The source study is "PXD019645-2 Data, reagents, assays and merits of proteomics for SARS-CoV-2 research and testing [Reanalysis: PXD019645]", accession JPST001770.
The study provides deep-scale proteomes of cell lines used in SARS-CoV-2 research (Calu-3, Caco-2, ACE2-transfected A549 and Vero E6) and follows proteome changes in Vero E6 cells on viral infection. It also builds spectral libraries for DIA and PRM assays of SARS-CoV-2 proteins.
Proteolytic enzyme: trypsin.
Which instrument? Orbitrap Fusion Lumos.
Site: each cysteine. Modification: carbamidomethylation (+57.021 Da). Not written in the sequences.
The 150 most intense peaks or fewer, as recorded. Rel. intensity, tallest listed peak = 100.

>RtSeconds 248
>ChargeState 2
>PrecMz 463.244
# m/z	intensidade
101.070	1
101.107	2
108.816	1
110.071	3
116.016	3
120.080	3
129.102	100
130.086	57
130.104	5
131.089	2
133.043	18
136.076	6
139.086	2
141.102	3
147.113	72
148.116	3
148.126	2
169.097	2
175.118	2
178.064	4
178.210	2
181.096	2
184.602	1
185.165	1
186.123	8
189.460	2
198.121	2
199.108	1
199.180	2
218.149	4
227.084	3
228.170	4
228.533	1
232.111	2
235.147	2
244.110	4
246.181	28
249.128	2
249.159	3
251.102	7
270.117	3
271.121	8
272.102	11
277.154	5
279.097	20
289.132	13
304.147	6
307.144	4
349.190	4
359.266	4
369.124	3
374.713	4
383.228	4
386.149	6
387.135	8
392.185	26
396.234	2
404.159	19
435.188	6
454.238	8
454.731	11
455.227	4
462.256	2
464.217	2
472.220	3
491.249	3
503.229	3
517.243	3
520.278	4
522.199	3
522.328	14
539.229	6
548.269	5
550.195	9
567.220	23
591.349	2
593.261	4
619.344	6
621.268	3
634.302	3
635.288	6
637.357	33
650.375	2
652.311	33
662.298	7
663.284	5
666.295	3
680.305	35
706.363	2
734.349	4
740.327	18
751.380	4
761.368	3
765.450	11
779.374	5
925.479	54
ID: CKDYLVK
Assignment confidence: confident, 99%
Intensity explained: 77%
Bond coverage: 6 of 6
Measured neutral mass: 924.473 Da
Order not shown by the fragments: none
Annotation: 101.11 is immonium K, 129.10 is y1-18, 130.09 is y1-17, 130.10 is y1-18 13C, 131.09 is y1-17 13C, 133.04 is a1, 136.08 is immonium Y, 147.11 is y1, 148.12 is y1 13C, 228.17 is y2-18, 246.18 is y2, 249.16 is internal YL-28, 251.10 is internal DY-28, 271.12 is b2-18, 277.15 is internal YL, 279.10 is internal DY, 289.13 is b2, 359.27 is y3, 374.71 is y6-17^2, 383.23 is y6^2, 386.15 is b3-18, 387.14 is b3-17, 404.16 is b3, 454.24 is p-18^2, 454.73 is p-17^2, 491.25 is internal DYLV, 520.28 is internal KDYL, 522.33 is y4, 539.23 is a4, 550.20 is b4-17, 567.22 is b4, 619.34 is y5-18, 637.36 is y5, 652.31 is a5, 662.30 is b5-18, 663.28 is b5-17, 680.31 is b5, 751.38 is a6, 761.37 is b6-18, 765.45 is y6, 779.37 is b6, 925.48 is p